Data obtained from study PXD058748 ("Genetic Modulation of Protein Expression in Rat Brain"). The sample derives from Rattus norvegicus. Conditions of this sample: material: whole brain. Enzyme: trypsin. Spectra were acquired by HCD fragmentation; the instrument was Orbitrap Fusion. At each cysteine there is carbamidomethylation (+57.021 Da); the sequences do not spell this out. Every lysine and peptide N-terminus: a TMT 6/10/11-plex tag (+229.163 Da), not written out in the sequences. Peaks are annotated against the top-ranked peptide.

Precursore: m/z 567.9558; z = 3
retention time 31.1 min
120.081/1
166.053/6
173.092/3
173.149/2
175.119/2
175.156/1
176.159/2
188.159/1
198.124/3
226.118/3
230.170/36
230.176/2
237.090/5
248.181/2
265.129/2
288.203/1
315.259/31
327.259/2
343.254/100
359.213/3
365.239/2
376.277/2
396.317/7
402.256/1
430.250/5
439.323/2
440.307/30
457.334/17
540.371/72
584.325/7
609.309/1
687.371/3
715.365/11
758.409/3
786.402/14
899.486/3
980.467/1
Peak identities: 175.119 (y1 +R); 980.467 (y8); 359.213 (b1 +E); 609.309 (b3 +SY); 230.170 (intact tag)
Leading candidate: ESYIPTVEDTYR, probability 0.65
Precursor neutral mass: 1700.846 Da